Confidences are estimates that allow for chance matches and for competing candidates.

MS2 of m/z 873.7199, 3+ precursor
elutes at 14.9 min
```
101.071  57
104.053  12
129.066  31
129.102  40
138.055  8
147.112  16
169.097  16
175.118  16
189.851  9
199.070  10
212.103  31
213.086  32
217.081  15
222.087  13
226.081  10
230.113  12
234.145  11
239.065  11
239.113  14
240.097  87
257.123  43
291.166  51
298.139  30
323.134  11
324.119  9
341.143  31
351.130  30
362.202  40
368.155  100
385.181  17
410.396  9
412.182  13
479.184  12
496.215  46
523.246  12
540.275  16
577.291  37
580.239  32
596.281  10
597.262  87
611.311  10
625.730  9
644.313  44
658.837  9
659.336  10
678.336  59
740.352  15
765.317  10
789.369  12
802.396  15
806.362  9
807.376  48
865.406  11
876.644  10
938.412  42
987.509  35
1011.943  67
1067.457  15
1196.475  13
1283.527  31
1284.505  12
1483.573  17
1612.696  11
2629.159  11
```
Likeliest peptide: (pyro)-QQQQTPAENKAESEEMETSQAGSK
Confidence: very strong, 99%
PTMs: cyclisation to pyroglutamate on the N-terminus
Molecular formula: C104H167N31O46S
Calculated monoisotopic mass: 2618.1402 Da
Share of listed intensity explained: 74%
Backbone bonds with an ion: 15 of 23
From protein: Heat shock 70 kDa protein 4 (HSPA4, P34932)
Precursor neutral mass: 2618.138 Da
Ion assignments:
m/z 368.155: b3
m/z 240.097: b2
m/z 597.262: b5
m/z 1011.943: y19^2
m/z 678.336: y7
m/z 101.071: imm Q
m/z 291.166: y3
m/z 807.376: y8
m/z 496.215: b4
m/z 257.123: int. QQ
m/z 938.412: y9
m/z 362.202: y4
m/z 129.102: y1-18
m/z 577.291: y6
m/z 580.239: b5-17
m/z 129.066: int. AG
m/z 1283.527: y12
m/z 212.103: a2
m/z 298.139: int. PAE
m/z 351.130: b3-17
m/z 385.181: int. QQQ
m/z 169.097: int. PA
m/z 147.112: y1
m/z 540.275: int. PAENK
m/z 217.081: int. ES
m/z 1067.457: y10
m/z 222.087: b2-18
m/z 412.182: int. PAEN
m/z 104.053: imm M
m/z 789.369: y8-18
m/z 230.113: int. QT
m/z 479.184: b4-17
m/z 234.145: y2
m/z 199.070: int. ES-18
m/z 611.311: int. PAENKA
m/z 806.362: y15^2

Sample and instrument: The specimen is from Homo sapiens. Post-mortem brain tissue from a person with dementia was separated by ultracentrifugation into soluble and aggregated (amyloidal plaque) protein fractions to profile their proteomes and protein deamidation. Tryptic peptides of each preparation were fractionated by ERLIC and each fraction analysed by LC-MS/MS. Experimental condition: run type: fraction series; material: post-mortem brain tissue; clinical group: dementia; fraction: ERLIC fraction 15. Method used for fragmentation: HCD.